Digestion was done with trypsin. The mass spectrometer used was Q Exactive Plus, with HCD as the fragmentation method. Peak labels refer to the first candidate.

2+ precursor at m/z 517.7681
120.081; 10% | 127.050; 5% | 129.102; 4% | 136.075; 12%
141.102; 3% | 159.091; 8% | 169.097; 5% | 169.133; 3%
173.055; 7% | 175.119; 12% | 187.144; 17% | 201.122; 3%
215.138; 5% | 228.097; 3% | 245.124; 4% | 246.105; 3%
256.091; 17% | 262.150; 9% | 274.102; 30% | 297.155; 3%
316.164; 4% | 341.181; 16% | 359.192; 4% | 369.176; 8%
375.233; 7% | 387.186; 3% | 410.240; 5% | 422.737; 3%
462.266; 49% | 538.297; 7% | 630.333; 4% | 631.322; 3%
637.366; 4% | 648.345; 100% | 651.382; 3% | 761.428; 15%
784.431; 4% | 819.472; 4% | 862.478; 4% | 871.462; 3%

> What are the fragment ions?
175.119: y1 +R, 262.150: y2 +S, 375.233: y3 +I, 462.266: y4 +S, 648.345: y5 +W, 761.428: y6 +L, 862.478: y7 +T, 173.055: b2 +GD, 274.102: b3 +T, 387.186: b4 +L, 245.124: y2-NH3, 630.333: y5-H2O, 631.322: y5-NH3, 316.164: y5-NH3^2, 422.737: y7-H2O^2, 256.091: b3-H2O, 369.176: b4-H2O, 246.105: a3, 359.192: a4, 187.144: internal-TL-CO, 201.122: internal-SI, 215.138: internal-TL, 159.091: imm W

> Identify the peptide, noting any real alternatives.
GDTLWSISR (secure, 99%)

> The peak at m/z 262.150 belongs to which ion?
At m/z 262.150 the ion is y2, which denotes the last 2 residues (SR), charge 1+.

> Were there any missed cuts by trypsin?
Missed sites: 0.

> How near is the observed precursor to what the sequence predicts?
Referenced to the computed m/z of 517.7669, the error is +2.3 ppm.